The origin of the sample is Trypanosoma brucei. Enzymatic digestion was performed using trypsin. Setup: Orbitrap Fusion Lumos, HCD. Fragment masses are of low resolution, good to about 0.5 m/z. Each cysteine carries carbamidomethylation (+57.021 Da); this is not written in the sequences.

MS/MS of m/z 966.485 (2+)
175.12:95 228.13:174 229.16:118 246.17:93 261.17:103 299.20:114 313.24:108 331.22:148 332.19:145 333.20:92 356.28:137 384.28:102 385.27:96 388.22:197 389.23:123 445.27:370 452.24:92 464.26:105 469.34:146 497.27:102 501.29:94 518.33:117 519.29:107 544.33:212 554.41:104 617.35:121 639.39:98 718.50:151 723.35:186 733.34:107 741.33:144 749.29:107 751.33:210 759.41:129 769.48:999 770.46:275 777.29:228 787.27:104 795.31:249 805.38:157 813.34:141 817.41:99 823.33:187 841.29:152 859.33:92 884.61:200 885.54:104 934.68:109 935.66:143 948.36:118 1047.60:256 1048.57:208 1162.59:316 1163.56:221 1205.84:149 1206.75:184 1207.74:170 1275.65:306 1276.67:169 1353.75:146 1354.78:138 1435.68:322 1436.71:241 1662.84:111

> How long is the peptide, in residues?
It contains 19 residues.

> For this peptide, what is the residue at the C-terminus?
Lysine (K).

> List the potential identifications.
GVLGGLCLDYDPQVGGPSK (99%)

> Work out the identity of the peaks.
y3+ = 331.22, y4+ = 388.22, y5+ = 445.27, y6+ = 544.33, y8+ = 769.48, y9+ = 884.61, y10+ = 1047.60, y11+ = 1162.59, y12+ = 1275.65, y13+ = 1435.68, y13++ = 718.50, y16+ = 1662.84, b5+ = 384.28, b6+ = 497.27, b8+ = 770.46, y3-H2O+ = 313.24, b7-H2O+ = 639.39, a4+ = 299.20, a5+ = 356.28, a6+ = 469.34, y12+ M+1 = 1276.67, y13+ M+1 = 1436.71

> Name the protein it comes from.
Dynein, putative (Tb11.01.5910, Q382A7), residues 325 to 343.